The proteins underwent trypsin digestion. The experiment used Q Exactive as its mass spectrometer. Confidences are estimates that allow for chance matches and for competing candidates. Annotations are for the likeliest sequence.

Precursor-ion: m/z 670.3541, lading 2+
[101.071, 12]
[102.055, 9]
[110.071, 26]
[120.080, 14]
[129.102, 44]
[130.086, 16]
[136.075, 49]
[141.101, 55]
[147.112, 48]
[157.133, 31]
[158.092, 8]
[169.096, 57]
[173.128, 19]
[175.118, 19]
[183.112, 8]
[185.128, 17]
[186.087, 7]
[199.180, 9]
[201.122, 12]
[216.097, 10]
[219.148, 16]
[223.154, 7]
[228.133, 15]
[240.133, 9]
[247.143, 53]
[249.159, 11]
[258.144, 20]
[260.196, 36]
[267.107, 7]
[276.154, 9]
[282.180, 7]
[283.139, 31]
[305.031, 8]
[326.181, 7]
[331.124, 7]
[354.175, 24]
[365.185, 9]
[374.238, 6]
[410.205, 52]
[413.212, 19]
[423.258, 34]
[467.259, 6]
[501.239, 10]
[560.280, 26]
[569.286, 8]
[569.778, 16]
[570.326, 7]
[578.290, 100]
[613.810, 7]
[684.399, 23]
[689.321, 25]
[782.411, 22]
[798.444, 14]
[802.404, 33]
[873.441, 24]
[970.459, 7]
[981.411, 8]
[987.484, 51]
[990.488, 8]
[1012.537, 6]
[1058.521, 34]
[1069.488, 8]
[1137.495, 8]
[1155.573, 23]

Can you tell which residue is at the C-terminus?
Lysine, K.

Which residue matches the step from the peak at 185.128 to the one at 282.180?
The gap comes to 97.052. The residue that fits is proline (P), residue mass 97.053.

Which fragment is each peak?
102.06 Imm-E, 110.07 Imm-H, 120.08 Imm-F, 129.10 y1-H2O, 130.09 y1-NH3, 141.10 int AP-CO, 147.11 y1, 157.13 a2, 158.09 int AN-CO, 169.10 int AP, 185.13 b2, 186.09 int AN, 240.13 int APA, 258.14 y2-H2O, 267.11 int HE, 276.15 y2, 282.18 b3, 283.14 int PAN, 354.18 int APAN, 413.21 y3, 467.26 b5, 560.28 y4, 569.29 y10-H2O^2+, 569.78 y10-NH3^2+, 578.29 y10^2+, 613.81 y11^2+, 689.32 y5, 802.40 y6, 873.44 y7, 970.46 y8-NH3, 987.48 y8, 1058.52 y9, 1155.57 y10

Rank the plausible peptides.
#1 LAPANALEFHEK, very strong, 99%